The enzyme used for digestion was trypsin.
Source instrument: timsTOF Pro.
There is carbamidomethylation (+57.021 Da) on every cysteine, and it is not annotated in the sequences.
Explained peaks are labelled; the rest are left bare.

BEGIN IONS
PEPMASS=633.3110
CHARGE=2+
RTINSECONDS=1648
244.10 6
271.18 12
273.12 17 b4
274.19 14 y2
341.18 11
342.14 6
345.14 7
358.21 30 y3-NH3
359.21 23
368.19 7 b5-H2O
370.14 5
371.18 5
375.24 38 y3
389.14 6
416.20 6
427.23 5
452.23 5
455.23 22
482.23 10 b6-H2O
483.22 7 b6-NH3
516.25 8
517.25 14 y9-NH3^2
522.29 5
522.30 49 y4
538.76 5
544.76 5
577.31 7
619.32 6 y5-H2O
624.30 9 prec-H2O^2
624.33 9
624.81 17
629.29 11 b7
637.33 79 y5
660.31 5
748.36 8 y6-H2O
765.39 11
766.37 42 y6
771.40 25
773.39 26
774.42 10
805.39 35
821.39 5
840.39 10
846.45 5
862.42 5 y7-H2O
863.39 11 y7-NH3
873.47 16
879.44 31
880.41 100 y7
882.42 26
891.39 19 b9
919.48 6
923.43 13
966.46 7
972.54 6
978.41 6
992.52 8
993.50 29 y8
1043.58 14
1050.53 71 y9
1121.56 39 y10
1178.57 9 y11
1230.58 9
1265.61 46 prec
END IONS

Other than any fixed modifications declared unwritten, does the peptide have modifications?
Yes. Modification(s): deamidation on N8.

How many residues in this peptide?
The peptide is 12 residues long.

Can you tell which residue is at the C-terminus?
Arginine (R).

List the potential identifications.
SGAGLNEN[Deamidated]FTVR
Confidence: 0.99

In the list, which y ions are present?
y2, y3, y4, y5, y6, y7, y8, y9, y10 and y11.

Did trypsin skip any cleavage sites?
No missed sites.